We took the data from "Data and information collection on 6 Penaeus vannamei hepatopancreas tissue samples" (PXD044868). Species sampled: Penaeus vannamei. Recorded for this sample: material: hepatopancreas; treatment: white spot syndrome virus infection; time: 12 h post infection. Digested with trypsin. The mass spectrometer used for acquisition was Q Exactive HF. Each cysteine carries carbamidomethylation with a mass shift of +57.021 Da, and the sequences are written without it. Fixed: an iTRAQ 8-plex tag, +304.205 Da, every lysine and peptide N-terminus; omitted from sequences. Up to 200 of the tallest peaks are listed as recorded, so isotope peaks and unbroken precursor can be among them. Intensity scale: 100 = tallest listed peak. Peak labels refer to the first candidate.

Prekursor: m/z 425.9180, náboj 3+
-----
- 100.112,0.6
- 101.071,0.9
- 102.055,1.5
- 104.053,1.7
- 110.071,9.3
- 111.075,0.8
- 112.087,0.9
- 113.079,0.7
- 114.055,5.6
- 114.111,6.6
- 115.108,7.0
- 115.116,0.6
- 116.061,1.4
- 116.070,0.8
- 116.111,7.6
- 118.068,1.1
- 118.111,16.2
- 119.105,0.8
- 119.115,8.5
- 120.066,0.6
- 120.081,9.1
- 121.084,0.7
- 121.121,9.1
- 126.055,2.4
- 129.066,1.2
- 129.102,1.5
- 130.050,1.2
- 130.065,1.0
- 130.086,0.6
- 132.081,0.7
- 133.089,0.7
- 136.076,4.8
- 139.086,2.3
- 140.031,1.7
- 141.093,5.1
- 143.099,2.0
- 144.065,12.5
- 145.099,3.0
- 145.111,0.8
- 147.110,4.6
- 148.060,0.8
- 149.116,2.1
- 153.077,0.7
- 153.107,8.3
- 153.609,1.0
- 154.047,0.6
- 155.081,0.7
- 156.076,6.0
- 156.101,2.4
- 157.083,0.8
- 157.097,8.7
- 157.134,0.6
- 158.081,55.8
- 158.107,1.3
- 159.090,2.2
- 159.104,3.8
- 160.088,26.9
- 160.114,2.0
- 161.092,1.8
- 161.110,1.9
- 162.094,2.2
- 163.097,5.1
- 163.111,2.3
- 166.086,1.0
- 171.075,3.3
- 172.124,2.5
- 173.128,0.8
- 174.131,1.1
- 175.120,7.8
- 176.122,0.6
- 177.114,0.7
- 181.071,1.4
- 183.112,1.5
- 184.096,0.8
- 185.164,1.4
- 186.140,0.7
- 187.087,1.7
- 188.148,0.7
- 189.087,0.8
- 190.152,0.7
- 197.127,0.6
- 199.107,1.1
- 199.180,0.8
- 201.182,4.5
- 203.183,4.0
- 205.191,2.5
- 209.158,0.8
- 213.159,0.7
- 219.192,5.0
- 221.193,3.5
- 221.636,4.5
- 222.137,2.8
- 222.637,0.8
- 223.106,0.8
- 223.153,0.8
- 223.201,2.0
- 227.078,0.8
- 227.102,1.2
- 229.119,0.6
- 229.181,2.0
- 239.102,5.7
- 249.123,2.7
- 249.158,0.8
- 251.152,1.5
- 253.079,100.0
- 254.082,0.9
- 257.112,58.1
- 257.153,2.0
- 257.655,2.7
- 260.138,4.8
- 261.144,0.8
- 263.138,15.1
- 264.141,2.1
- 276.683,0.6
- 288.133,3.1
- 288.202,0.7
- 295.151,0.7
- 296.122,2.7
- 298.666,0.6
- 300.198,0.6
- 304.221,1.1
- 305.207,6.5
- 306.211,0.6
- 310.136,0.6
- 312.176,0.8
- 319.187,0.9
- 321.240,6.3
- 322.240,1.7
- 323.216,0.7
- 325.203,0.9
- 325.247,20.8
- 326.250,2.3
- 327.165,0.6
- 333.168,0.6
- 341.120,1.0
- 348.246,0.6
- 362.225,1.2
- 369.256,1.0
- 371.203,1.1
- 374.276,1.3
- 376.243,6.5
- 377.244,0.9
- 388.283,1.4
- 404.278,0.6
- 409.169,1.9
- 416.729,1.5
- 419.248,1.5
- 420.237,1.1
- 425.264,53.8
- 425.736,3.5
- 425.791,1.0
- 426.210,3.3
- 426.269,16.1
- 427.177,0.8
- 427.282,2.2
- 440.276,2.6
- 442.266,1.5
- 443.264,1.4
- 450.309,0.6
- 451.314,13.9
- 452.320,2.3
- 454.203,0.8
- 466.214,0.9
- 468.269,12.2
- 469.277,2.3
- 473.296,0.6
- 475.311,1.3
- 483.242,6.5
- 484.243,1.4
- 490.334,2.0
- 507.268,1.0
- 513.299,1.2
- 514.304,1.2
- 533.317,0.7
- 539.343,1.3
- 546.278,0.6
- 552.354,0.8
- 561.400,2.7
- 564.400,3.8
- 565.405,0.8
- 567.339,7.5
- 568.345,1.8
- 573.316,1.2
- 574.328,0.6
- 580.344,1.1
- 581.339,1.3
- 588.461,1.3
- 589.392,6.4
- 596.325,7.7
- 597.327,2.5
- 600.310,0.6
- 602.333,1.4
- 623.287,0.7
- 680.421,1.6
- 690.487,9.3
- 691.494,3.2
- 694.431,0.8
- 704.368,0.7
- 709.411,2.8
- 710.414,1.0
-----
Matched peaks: 175.12 (y1+ +R), 312.18 (y2+ +H), 483.24 (y4+ +GN), 596.33 (y5+ +L), 298.67 (y5++), 709.41 (y6+ +I), 468.27 (b1+ +Y), 567.34 (b2+ +V), 680.42 (b3+ +I), 295.15 (y2-NH3+), 466.21 (y4-NH3+), 440.28 (a1+), 539.34 (a2+), 420.24 (parent-NH3+++), 110.07 (imm. H), 112.09 (imm. R-NH3), 136.08 (imm. Y), 114.11 (reporter ion), 115.11 (reporter ion), 115.12 (reporter ion), 116.11 (reporter ion), 118.11 (reporter ion), 119.11 (reporter ion), 119.12 (reporter ion), 121.12 (reporter ion), 111.08 (imm. H 13C), 176.12 (y1+ 13C), 469.28 (b1+ 13C), 484.24 (y4+ 13C), 568.35 (b2+ 13C), 597.33 (y5+ 13C), 710.41 (y6+ 13C)
Peptide candidates:
1. YVILGNHR	90%
Modified residues: only the fixed ones
Formula: C51[13C]7H94N17[15N]O14
Precursor error: -6.3 ppm
Backbone bonds with an ion: 6 of 7
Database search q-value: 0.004